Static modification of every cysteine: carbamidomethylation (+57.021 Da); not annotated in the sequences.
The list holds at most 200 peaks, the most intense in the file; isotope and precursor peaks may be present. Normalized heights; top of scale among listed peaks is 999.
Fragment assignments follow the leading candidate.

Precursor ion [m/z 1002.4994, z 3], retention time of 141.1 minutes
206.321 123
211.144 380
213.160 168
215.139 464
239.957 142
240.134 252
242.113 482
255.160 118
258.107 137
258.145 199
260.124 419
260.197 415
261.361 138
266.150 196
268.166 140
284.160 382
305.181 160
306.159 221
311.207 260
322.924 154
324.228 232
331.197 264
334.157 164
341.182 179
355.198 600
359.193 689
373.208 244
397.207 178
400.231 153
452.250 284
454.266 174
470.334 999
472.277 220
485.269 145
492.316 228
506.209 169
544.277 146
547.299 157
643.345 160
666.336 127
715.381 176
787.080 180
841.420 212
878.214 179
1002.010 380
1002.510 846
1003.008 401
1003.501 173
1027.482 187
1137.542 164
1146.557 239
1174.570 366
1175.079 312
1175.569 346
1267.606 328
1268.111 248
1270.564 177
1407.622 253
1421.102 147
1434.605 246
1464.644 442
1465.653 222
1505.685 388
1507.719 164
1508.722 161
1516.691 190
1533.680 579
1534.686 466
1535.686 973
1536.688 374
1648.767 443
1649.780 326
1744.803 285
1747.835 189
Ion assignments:
305.181 → y3 +SAK
452.250 → y4 +F
841.420 → y7 +FNQ
1027.482 → y9 +GE
1270.564 → y11 +EN
1407.622 → y12 +H
1464.644 → y13 +G
1535.686 → y14 +A
1648.767 → y15 +I
1747.835 → y16 +V
1174.570 → y22++
1267.606 → y23++ +W
215.139 → b2 +IT
373.208 → b4 +SA
472.277 → b5 +V
715.381 → b7 +WG
1137.542 → y21-NH3++
284.160 → b3-H2O
355.198 → b4-H2O
454.266 → b5-H2O
240.134 → internal SAV-H2O
242.113 → internal TSA-H2O
258.145 → internal SAV
260.124 → internal TSA
268.166 → internal GPL
359.193 → internal TSAV
397.207 → internal PLGE
544.277 → internal PLGEF
643.345 → internal PLGEFV
1175.079 → y22++ iso1
1268.111 → y23++ iso1
1465.653 → y13 iso1
1536.688 → y14 iso1
1649.780 → y15 iso1
Ranked matches:
  ITSAVWGPLGEFVIAGHENGEFNQFSAK 99%
Mods: none
Elemental formula: C138H201N35O41
Calculated mass: 3004.4719 Da
Bond coverage: 15 of 27
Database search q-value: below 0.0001
Source protein: Serine-threonine kinase receptor-associated protein (A0A8C4NTU9)
Protein positions: 88-115
Organism: Dicentrarchus labrax
Precursor neutral mass: 3004.476 Da
Residues the ladder does not order: I1-T2, S3-A4, P8-F12, E18-N19, G20-E21, F22-Q24, S26-K28

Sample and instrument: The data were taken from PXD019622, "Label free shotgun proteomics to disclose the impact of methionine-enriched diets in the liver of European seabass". organism=Dicentrarchus labrax. The sample was digested using trypsin. Acquisition instrument: Q Exactive.